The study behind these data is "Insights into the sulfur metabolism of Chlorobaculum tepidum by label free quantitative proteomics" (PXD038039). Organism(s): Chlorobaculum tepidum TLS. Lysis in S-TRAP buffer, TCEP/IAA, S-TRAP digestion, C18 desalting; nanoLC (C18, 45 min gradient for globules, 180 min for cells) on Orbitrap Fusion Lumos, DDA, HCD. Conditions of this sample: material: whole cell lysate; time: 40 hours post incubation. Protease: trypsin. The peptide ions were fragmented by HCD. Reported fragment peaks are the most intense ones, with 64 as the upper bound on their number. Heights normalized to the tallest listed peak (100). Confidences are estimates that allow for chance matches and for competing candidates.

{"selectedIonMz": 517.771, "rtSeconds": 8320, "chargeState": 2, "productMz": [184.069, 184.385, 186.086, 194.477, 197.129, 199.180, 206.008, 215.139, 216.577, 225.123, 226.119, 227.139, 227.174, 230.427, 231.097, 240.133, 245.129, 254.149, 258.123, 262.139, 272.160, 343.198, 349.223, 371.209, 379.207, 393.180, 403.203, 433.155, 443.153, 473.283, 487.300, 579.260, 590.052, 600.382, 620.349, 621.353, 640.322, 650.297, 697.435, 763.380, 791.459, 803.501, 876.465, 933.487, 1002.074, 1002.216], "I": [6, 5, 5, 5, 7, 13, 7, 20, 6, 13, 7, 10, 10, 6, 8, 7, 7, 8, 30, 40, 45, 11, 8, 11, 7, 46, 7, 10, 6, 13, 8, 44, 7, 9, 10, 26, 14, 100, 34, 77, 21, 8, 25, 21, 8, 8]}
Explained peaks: 650.297 -> y5+; 763.380 -> y6+; 393.180 -> y3+; 272.160 -> b3+; 579.260 -> y4+; 262.139 -> y2+; 258.123 -> int(AW); 876.465 -> y7+; 933.487 -> y8+; 199.180 -> int(LL-CO); 371.209 -> int(LAW); 433.155 -> int(WMD); 227.174 -> int(LL); 254.149 -> b3-H2O+
Peptide matches: {"TGLLAWMDK": "99%"}
Mods: none | Chemical formula: C47H75N11O13S | Monoisotopic mass: 1033.5267 Da | Intensity explained: 60% | Protein match: Sodium:solute symporter family protein (CT1806, Q8KBI1) | Species: Chlorobaculum tepidum